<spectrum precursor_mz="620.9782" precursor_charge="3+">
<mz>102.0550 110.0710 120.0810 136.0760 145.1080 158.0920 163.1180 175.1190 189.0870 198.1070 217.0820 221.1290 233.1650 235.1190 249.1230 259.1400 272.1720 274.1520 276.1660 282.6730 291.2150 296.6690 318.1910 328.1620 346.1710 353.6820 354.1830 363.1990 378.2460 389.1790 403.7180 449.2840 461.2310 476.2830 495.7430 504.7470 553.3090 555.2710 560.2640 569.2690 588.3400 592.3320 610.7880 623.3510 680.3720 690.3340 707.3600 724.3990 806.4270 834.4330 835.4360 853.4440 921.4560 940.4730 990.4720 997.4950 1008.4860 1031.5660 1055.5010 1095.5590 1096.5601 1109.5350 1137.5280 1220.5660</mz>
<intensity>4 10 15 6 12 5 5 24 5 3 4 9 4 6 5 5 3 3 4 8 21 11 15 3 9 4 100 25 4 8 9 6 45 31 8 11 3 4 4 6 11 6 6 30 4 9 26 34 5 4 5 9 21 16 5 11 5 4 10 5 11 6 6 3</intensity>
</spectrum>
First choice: [iTRAQ4plex]-RYQDVDSETFISTR
Confidence in the match: almost certain
Runners-up: none
PTMs: an iTRAQ 4-plex tag on the N-terminus
Molecular formula: C77[13C]3H125N22[15N]O28
Calculated mass: 1859.9135 Da
Explained intensity: 78%
Bonds covered: 11 of 13
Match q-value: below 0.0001
Taxon: Mus musculus
Precursor neutral mass: 1859.913 Da
Assigned peaks:
m/z 102.0550: immonium E
m/z 120.0810: immonium F
m/z 136.0760: immonium Y
m/z 145.1080: tag ion
m/z 158.0920: y1-NH3
m/z 175.1190: y1
m/z 189.0870: internal ST
m/z 217.0820: internal SE
m/z 221.1290: internal TF-CO
m/z 249.1230: internal TF
m/z 259.1400: y2-NH3
m/z 276.1660: y2
m/z 296.6690: b3(2+)
m/z 346.1710: y3-NH3
m/z 354.1830: b4(2+)
m/z 363.1990: y3
m/z 403.7180: b5(2+)
m/z 461.2310: b6(2+)
m/z 476.2830: y4
m/z 495.7430: b7-H2O(2+)
m/z 504.7470: b7(2+)
m/z 560.2640: b8-H2O(2+)
m/z 569.2690: b8(2+)
m/z 592.3320: b3
m/z 610.7880: b9-H2O(2+)
m/z 623.3510: y5
m/z 690.3340: b4-NH3
m/z 707.3600: b4
m/z 724.3990: y6
m/z 806.4270: b5
m/z 835.4360: y7-H2O
m/z 853.4440: y7
m/z 921.4560: b6
m/z 940.4730: y8
m/z 990.4720: b7-H2O
m/z 1008.4860: b7
m/z 1055.5010: y9
m/z 1109.5350: a8
m/z 1137.5280: b8
m/z 1220.5660: b9-H2O

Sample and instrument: Biological source: Mus musculus. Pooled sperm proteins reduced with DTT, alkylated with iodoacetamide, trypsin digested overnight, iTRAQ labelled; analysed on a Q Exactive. Sample details: material: sperm; itraq mix: Cmtm4 knockout and wild type. The proteins had been digested by trypsin. Run on Q Exactive.